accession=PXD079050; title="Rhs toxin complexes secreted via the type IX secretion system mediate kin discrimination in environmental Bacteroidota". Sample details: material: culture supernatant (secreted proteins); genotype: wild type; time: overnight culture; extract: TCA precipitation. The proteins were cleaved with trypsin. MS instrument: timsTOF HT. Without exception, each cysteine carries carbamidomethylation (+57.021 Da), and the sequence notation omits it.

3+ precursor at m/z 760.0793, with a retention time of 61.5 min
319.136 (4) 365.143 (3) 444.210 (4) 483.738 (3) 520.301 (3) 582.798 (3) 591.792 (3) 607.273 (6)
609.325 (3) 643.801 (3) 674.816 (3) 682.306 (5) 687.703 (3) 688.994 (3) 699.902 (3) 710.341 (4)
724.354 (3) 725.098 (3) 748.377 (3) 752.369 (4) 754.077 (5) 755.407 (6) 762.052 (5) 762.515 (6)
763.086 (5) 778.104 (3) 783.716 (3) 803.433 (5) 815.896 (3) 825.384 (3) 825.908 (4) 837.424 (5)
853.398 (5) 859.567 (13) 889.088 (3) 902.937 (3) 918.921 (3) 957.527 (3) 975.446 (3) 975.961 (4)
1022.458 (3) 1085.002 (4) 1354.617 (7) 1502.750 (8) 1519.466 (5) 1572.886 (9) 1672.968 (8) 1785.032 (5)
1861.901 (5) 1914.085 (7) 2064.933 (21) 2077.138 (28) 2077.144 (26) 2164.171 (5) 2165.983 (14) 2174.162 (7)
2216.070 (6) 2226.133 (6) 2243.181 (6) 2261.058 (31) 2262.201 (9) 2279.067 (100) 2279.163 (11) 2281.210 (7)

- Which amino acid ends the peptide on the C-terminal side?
  K = lysine.

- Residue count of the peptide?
  19 residues in total.

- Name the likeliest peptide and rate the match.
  {"NSYEIVQHETFAPILYLIK": "very high"}

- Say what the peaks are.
  b3 365.14
b5 607.27
b11^2 674.82
b12^2 710.34
precursor-H2O^3 754.08
y6 762.52
y7 859.57
y13 1572.89
y15 1785.03
y16 1914.09
y17 2077.14
y18 2164.17

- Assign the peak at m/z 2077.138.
  The peak at m/z 2077.138 belongs to y17, i.e. the last 17 residues (YEIVQHETFAPILYLIK), charge 1+.

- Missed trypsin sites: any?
  None were missed.

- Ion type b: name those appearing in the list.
  b3, b5, b11 and b12.

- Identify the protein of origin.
  aldehyde dehydrogenase (NAD(+)) (D1631_10625, A0A3M7TFJ5), residues 395 to 413; number of other genes with the same peptide: 1.